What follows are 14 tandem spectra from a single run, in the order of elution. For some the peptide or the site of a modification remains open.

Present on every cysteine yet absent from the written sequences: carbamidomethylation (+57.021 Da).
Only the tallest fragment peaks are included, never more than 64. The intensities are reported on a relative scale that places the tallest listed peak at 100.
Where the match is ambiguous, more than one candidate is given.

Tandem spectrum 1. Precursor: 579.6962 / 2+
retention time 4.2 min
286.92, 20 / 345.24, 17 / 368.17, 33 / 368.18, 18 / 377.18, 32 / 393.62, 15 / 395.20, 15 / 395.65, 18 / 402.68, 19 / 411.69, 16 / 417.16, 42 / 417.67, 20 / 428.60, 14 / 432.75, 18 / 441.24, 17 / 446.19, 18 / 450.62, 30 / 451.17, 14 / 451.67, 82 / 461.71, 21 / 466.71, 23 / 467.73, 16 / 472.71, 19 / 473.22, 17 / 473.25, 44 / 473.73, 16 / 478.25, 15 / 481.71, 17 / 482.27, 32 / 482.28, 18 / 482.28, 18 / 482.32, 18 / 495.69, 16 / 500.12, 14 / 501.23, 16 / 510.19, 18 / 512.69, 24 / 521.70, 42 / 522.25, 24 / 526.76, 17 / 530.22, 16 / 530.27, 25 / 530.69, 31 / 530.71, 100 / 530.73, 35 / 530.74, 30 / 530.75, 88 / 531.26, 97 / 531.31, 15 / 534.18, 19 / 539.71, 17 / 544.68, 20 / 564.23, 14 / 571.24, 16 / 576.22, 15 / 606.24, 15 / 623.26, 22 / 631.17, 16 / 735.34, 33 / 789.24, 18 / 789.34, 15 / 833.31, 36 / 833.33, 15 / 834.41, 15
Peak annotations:
y4	576.22
y6	833.31
y6 2+	417.16
y4-H3PO4	478.25
y6-H3PO4	735.34
y6-H3PO4 2+	368.17
y7-H3PO4 2+	451.67
b7-H3PO4	789.24
p-H3PO4 2+	530.71
Proposed peptide: ASS[+79.9663]PCHS[+79.9663]PR
Reliability: 90%
Also possible: AS[+79.9663]SPCHS[+79.9663]PR (confidence 10%)
The peaks do not settle the modification site.
Precursor neutral mass: 1157.378 Da

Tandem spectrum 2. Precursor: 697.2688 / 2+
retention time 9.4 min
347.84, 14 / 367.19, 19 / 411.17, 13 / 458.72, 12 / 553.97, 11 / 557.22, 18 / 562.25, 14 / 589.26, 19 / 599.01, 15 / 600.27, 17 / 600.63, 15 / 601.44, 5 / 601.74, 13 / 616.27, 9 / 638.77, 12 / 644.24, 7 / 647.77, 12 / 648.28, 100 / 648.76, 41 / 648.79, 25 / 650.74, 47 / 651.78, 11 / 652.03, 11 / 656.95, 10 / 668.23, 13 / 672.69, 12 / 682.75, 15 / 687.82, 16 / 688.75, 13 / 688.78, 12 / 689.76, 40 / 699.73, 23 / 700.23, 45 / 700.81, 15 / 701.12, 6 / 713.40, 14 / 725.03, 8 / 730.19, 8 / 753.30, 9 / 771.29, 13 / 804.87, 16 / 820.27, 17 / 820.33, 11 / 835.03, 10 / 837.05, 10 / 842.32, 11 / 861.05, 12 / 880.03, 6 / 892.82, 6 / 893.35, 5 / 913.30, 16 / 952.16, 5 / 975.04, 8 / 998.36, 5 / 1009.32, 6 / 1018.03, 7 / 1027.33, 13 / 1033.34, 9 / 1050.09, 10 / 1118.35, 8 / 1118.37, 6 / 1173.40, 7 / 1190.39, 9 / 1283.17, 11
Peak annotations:
y3	367.19
b5	616.27
b8	1027.33
b9	1190.39
b8-H2O	1009.32
p-H3PO4 2+	648.28
p-NH3 2+	688.75
Proposed peptide: RSNEET[+79.9663]DDYGK
Reliability: 85%
Also possible: RS[+79.9663]NEETDDYGK (confidence 5%)
The peaks do not settle the modification site.
Precursor neutral mass: 1392.523 Da

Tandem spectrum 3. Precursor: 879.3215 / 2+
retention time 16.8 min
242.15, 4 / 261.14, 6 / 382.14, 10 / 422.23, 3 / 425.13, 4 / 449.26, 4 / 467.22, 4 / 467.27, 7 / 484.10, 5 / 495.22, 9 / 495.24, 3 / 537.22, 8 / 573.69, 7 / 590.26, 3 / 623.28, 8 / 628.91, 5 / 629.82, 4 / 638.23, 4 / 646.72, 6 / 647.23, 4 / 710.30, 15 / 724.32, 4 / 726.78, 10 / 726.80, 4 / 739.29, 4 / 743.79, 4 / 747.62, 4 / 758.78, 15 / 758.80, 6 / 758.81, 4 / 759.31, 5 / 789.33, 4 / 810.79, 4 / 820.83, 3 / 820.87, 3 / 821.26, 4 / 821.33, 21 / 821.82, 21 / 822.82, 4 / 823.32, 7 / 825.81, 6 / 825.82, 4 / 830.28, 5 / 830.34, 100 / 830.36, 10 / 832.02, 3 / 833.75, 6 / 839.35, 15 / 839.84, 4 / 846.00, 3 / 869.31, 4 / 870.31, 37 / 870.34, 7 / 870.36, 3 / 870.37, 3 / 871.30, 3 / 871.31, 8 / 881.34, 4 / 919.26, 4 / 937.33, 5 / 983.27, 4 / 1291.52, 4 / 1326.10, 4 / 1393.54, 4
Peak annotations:
y13 2+	810.79
b3	382.14
b4	495.22
b5	623.28
b6	724.32
b7	839.35
y12-H3PO4	1393.54
b7-H2O	821.33
a4	467.22
p-H3PO4 2+	830.34
p-H2O 2+	870.31
Proposed peptide: HEDLQTDES[+79.9663]SMDDR
Reliability: 65%
Also possible: HEDLQTDESS[+79.9663]MDDR (confidence 35%)
The peaks do not settle the modification site.
Precursor neutral mass: 1756.628 Da

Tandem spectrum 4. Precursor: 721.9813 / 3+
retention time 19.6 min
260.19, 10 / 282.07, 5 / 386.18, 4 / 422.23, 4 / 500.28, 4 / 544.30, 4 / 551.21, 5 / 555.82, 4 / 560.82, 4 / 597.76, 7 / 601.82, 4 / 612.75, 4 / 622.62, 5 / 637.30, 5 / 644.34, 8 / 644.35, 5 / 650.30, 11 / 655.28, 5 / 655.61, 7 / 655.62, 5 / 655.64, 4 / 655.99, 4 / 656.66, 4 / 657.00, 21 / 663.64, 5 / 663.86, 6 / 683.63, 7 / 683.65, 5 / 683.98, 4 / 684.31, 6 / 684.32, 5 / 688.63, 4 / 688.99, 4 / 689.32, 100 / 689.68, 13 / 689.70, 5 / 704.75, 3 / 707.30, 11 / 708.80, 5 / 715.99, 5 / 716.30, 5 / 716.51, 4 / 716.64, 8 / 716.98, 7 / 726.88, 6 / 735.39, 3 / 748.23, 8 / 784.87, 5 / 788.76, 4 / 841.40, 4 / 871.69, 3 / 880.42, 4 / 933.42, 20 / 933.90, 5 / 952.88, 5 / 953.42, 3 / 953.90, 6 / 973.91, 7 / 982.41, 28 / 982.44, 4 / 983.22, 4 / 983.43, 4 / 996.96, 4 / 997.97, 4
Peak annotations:
y2	260.19
y8 2+	422.23
y9 2+	500.28
y12 2+	644.34
y15 2+	841.40
y17 2+	982.41
y17 3+	655.28
b17 2+	952.88
y14-H3PO4 2+	735.39
y17-H3PO4 2+	933.42
y17-NH3 2+	973.91
p-H3PO4 3+	689.32
p-H2O 3+	715.99
p-NH3 3+	716.30
p-NH3 3+ iso1	716.64
Proposed peptide: TVS[+79.9663]DNS[+79.9663]LSNSRGEGKPDLK
Reliability: 40%
Also possible: TVS[+79.9663]DNSLSNS[+79.9663]RGEGKPDLK (confidence 25%); TVS[+79.9663]DNSLS[+79.9663]NSRGEGKPDLK (confidence 25%)
The peaks do not settle the modification site.
Precursor neutral mass: 2162.922 Da

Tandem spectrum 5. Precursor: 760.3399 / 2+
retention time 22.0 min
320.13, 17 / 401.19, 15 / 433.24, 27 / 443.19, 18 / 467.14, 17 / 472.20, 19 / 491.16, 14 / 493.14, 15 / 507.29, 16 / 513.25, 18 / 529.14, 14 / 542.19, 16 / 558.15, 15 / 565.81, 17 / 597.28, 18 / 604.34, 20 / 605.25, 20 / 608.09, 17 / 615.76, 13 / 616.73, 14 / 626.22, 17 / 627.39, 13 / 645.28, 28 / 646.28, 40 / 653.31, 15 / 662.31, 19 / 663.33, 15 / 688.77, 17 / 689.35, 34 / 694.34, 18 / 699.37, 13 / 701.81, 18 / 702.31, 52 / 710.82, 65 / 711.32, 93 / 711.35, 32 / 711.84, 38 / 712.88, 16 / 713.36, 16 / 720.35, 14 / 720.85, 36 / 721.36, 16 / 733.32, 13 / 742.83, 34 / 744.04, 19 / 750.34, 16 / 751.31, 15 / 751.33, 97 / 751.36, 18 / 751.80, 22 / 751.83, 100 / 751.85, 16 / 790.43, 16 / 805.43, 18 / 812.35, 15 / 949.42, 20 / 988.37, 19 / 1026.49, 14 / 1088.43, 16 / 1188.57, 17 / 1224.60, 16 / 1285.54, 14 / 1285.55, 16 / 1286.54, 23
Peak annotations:
y4	433.24
y7	805.43
y11	1285.55
b8	988.37
y6-H2O	627.39
p-H3PO4 2+	711.35
p-H2O 2+	751.33
p-NH3 2+	751.83
Proposed peptide: HPS[+79.9663]SPECLVSAQK
Reliability: 50%
Also possible: HPSS[+79.9663]PECLVSAQK (confidence 35%)
The peaks do not settle the modification site.
Precursor neutral mass: 1518.665 Da

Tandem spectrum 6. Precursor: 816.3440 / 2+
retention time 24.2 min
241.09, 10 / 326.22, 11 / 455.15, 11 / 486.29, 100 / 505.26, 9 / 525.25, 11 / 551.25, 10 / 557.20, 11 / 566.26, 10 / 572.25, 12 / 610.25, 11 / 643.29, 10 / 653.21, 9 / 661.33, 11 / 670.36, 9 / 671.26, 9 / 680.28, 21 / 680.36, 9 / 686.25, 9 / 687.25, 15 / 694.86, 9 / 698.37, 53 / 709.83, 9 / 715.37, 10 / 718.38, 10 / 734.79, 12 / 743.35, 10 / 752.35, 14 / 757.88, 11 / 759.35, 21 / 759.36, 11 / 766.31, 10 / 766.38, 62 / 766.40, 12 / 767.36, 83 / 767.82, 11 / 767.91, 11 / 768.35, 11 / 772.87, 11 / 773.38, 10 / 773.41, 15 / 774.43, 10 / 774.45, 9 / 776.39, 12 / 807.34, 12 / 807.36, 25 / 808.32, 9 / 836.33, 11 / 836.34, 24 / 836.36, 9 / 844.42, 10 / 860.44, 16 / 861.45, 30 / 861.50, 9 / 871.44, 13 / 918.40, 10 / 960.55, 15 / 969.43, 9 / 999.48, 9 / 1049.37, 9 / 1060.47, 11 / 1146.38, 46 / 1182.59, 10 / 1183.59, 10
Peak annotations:
y4	486.29
y6	698.37
b5	680.28
b9	1146.38
y6-H2O	680.36
y11-NH3 2+	686.25
b7-H3PO4	836.34
b12-NH3 2+	734.79
p-H3PO4 2+	767.36
p-H2O 2+	807.34
Proposed peptide: RSCFESS[+79.9663]PDPELK
Reliability: 65%
Also possible: RSCFES[+79.9663]SPDPELK (confidence 20%)
The peaks do not settle the modification site.
Precursor neutral mass: 1630.673 Da

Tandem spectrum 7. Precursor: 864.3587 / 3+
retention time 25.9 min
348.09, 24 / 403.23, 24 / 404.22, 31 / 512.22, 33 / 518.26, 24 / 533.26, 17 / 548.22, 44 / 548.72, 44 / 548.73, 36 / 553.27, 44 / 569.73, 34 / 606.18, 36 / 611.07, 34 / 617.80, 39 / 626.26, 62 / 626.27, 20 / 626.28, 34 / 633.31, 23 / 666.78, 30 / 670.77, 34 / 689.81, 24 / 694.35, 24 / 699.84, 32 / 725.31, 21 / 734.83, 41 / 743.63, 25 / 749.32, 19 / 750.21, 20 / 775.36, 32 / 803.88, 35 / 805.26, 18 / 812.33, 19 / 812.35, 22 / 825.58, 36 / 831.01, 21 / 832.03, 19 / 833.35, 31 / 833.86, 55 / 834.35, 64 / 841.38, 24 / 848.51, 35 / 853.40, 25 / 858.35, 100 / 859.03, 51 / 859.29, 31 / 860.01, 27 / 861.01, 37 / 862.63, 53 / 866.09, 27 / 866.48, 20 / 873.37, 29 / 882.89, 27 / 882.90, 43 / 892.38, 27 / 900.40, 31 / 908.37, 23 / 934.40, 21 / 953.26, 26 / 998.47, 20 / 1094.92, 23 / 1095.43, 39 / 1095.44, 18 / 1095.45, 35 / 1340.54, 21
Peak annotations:
y3	403.23
y4	518.26
y9	1095.43
y9 2+	548.22
y12	1340.54
y12 2+	670.77
y15 2+	833.35
b7	812.33
b9 2+	512.22
b10 2+	569.73
b11 2+	626.27
b20 2+	1094.92
y8-H3PO4	900.40
y16-H3PO4 2+	841.38
b14-H3PO4 2+	699.84
p-H2O 3+	858.35
y9 2+ iso1	548.72
y15 2+ iso1	833.86
Proposed peptide: SRSLS[+79.9663]NSNPDISGTPTS[+79.9663]PDDEVR
Reliability: 30%
Also possible: SRS[+79.9663]LSNSNPDISGTPTS[+79.9663]PDDEVR (confidence 20%); SRSLSNS[+79.9663]NPDISGTPTS[+79.9663]PDDEVR (confidence 20%); S[+79.9663]RSLSNSNPDISGTPTS[+79.9663]PDDEVR (confidence 10%)
The peaks do not settle the modification site.
Precursor neutral mass: 2590.054 Da

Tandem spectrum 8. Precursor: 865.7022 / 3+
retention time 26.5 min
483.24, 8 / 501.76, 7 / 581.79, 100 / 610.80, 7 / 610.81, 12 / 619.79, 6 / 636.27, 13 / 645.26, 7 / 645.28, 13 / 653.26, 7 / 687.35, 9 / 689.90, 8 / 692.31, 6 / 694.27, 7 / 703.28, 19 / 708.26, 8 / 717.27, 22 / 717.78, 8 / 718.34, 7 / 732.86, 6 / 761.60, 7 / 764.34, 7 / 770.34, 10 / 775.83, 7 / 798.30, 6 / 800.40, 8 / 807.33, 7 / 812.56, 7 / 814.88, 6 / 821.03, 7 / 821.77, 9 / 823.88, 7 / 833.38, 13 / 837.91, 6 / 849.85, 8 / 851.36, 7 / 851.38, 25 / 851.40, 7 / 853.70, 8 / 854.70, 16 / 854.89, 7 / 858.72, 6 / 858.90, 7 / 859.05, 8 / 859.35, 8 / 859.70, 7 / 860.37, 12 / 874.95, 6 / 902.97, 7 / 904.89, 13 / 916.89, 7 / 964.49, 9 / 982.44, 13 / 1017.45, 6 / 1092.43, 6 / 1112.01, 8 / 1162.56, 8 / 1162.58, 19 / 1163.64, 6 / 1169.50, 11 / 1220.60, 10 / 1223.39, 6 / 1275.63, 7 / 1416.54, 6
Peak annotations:
y7	764.34
y8	851.38
y11	1162.58
y11 2+	581.79
y12	1275.63
y21 2+	1169.50
b10	1223.39
b12 2+	717.27
y8-H2O	833.38
y18-NH3 2+	1017.45
b7-H3PO4	770.34
b12-H2O 2+	708.26
b14-H2O 2+	807.33
b15-H3PO4 2+	823.88
p-H2O 3+	859.70
Proposed peptide: EQGTES[+79.9663]RSST[+79.9663]PLPTISSSAENTR
Reliability: 15%
Also possible: EQGTESRS[+79.9663]ST[+79.9663]PLPTISSSAENTR (confidence 15%); EQGTESRSS[+79.9663]T[+79.9663]PLPTISSSAENTR (confidence 10%); EQGTES[+79.9663]RSS[+79.9663]TPLPTISSSAENTR (confidence 10%)
The peaks do not settle the modification site.
Precursor neutral mass: 2594.085 Da

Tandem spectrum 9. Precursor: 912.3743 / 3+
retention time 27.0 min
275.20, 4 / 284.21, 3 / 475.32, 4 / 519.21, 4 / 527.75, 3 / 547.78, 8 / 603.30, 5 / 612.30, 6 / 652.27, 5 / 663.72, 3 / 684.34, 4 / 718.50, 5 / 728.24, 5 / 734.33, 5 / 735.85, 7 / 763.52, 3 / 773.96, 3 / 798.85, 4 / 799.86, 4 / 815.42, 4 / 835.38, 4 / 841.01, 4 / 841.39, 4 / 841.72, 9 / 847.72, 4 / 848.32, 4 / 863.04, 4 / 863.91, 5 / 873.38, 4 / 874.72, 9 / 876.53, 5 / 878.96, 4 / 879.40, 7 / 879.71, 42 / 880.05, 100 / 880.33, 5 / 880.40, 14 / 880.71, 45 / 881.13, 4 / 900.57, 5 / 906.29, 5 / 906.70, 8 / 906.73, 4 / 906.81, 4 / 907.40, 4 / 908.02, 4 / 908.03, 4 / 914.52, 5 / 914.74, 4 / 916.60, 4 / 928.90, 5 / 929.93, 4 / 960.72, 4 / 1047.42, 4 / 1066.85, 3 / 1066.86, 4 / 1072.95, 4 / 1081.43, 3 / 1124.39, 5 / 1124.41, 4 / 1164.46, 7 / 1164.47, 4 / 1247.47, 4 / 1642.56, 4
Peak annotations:
y4	475.32
y9 2+	547.78
y10 2+	612.30
y12 2+	734.33
y13 2+	798.85
y14 2+	880.40
y15 2+	928.90
y20 2+	1247.47
b17 2+	1066.86
y7-H2O	815.42
y10-H2O 2+	603.30
b6-H3PO4	652.27
p-H3PO4 3+	879.71
p-NH3 3+	906.70
EPYE internal	519.21
p-H3PO4 3+ iso1	880.05
Proposed peptide: KLS[+79.9663]SSS[+79.9663]EPYEEDEFNDDQSIKK
Reliability: 25%
Also possible: KLSS[+79.9663]SS[+79.9663]EPYEEDEFNDDQSIKK (confidence 25%); KLSSS[+79.9663]S[+79.9663]EPYEEDEFNDDQSIKK (confidence 20%); KLSS[+79.9663]S[+79.9663]SEPYEEDEFNDDQSIKK (confidence 5%)
The peaks do not settle the modification site.
Precursor neutral mass: 2734.101 Da

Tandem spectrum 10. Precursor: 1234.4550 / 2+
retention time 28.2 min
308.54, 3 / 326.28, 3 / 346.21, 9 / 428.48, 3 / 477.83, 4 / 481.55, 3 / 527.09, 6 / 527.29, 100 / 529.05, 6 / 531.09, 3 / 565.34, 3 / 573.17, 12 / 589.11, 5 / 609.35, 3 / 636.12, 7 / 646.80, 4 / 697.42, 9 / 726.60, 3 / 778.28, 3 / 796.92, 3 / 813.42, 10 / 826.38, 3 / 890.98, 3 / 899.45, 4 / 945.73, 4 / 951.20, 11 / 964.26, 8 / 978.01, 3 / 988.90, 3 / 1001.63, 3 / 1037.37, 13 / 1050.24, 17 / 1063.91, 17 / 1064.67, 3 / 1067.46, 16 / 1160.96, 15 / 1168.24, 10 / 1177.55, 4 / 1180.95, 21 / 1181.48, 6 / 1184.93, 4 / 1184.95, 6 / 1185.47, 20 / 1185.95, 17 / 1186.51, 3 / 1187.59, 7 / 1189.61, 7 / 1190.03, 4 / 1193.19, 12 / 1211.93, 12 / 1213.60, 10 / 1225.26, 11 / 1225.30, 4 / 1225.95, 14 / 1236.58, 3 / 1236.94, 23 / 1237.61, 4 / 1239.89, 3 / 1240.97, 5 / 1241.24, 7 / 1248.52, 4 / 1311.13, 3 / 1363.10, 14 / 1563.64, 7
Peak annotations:
y5	527.29
y9	899.45
y11	1181.48
p-H3PO4 2+	1185.47
p-NH3 2+	1225.95
Proposed peptide: S[+79.9663]NCLGTDEDSQDS[+79.9663]SDGIPSAPR
Reliability: 35%
Also possible: S[+79.9663]NCLGTDEDSQDSS[+79.9663]DGIPSAPR (confidence 10%); SNCLGTDEDS[+79.9663]QDS[+79.9663]SDGIPSAPR (confidence 5%)
The peaks do not settle the modification site.
Precursor neutral mass: 2466.895 Da

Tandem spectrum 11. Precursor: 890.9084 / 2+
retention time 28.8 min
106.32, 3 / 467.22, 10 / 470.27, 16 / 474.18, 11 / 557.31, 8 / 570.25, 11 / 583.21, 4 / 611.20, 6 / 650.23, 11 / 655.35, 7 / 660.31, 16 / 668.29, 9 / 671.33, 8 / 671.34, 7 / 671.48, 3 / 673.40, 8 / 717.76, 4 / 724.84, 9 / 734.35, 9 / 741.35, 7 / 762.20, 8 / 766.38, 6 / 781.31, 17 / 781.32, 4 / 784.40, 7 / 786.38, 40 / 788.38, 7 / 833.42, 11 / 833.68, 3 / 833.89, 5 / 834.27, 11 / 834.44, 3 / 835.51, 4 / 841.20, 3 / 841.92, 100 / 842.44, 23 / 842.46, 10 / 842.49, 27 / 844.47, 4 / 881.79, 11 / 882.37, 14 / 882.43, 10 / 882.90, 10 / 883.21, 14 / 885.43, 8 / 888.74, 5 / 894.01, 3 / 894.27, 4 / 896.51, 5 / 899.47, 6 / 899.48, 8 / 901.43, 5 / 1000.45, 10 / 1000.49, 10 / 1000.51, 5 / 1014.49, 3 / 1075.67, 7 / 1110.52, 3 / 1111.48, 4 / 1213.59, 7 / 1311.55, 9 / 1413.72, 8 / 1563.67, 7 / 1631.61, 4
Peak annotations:
y7	882.37
y14 2+	833.89
b7	671.34
b8	786.38
b9	899.47
b14	1563.67
b9-NH3	882.43
p-H3PO4 2+	841.92
Proposed peptide: GGIM[+15.9949]APKDIMTNT[+79.9663]HAK
Reliability: 55%
Also possible: GGIM[+15.9949]APKDIMT[+79.9663]NTHAK (confidence 30%)
The peaks do not settle the modification site.
Precursor neutral mass: 1779.802 Da

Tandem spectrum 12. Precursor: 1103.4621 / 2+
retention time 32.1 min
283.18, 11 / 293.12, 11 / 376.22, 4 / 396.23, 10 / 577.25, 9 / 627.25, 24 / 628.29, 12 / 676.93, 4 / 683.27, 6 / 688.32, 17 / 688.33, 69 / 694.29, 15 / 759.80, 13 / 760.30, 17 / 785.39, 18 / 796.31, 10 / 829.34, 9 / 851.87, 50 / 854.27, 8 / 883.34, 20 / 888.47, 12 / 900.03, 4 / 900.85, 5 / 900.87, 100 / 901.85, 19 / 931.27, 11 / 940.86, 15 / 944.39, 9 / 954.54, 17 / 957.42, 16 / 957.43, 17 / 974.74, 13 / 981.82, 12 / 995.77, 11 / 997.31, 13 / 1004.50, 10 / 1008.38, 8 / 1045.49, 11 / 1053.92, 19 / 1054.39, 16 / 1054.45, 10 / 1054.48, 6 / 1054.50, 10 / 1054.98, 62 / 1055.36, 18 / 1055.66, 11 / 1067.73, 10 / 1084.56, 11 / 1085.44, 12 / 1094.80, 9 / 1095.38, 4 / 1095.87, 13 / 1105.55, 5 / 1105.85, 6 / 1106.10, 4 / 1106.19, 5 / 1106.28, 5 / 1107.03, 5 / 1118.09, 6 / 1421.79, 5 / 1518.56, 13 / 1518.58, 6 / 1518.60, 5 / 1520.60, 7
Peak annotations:
y5	627.25
y13	1518.58
y13 2+	759.80
y16 2+	900.87
y17 2+	957.42
b2	293.12
b6	688.33
b7	785.39
y16-H3PO4 2+	851.87
p-H3PO4 2+	1054.48
IPGQ internal	396.23
y13 2+ iso1	760.30
Proposed peptide: EYIPGQPPLS[+79.9663]QSSDSS[+79.9663]PTR
Reliability: 20%
Also possible: EYIPGQPPLSQS[+79.9663]SDSS[+79.9663]PTR (confidence 15%); EYIPGQPPLSQSS[+79.9663]DSS[+79.9663]PTR (confidence 10%); EYIPGQPPLS[+79.9663]QSSDSSPT[+79.9663]R (confidence 10%)
The peaks do not settle the modification site.
Precursor neutral mass: 2204.910 Da

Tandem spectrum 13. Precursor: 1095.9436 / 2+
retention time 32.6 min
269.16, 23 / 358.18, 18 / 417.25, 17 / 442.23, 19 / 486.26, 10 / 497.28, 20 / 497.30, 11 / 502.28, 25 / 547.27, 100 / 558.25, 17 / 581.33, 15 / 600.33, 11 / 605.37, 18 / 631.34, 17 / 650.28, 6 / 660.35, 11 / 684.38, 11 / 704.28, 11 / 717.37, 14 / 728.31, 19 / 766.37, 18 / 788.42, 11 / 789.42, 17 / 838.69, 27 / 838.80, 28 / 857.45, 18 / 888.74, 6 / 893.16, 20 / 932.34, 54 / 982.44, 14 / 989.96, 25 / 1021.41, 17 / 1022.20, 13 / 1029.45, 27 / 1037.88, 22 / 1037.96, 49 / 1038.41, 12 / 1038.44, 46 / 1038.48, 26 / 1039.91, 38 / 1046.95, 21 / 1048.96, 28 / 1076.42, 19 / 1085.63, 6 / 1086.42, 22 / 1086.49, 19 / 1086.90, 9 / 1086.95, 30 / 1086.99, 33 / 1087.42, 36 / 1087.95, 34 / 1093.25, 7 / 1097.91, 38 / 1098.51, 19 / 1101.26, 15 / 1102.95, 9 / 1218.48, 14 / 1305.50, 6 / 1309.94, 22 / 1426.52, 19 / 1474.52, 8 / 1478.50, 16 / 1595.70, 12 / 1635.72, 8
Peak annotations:
y3	417.25
y6	766.37
y8	982.44
y12	1474.52
y16 2+	932.34
b5	502.28
b7	717.37
b8	788.42
y10-H3PO4	1218.48
y11-H3PO4	1305.50
b9-H2O	857.45
p-H3PO4 2+	1046.95
p-H2O 2+	1086.95
p-NH3 2+	1087.42
Proposed peptide: ITLSSQSASS[+79.9663]S[+79.9663]SEEGYLER
Reliability: 45%
Also possible: ITLSSQSAS[+79.9663]SS[+79.9663]SEEGYLER (confidence 25%); ITLSSQSAS[+79.9663]S[+79.9663]SSEEGYLER (confidence 15%)
The peaks do not settle the modification site.
Precursor neutral mass: 2189.873 Da

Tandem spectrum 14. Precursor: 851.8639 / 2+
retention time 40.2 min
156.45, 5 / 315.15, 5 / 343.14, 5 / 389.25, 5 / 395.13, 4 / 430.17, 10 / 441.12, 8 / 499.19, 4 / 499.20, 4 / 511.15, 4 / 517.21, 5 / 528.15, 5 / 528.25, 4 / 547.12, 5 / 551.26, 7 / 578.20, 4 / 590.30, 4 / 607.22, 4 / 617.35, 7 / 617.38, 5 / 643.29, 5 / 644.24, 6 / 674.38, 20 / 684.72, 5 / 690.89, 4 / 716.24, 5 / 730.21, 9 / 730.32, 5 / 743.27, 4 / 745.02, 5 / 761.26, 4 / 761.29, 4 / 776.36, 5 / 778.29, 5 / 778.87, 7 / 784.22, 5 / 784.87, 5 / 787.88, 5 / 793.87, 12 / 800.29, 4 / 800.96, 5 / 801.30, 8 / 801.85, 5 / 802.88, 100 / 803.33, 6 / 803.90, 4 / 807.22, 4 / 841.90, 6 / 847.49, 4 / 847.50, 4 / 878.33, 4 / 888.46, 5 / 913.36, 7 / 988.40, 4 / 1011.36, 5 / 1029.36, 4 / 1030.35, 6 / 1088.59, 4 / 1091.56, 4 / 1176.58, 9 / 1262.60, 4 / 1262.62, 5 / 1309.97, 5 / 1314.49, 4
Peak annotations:
y3	389.25
y5	617.35
y6	674.38
y12	1262.62
b3	441.12
b4	528.15
b6	730.21
b9	1029.36
b12	1314.49
b3-H3PO4	343.14
b4-H3PO4	430.17
b5-H3PO4	517.21
b7-H3PO4	761.26
b9-H2O	1011.36
b10-H3PO4	988.40
p-H3PO4 2+	802.88
Proposed peptide: S[+79.9663]SWSSDEGIGEVLEK
Reliability: 75%
Also possible: SS[+79.9663]WSSDEGIGEVLEK (confidence 20%)
The peaks do not settle the modification site.
Precursor neutral mass: 1701.713 Da

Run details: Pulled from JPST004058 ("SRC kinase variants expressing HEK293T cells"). Organism: Homo sapiens. Digestion protease: trypsin.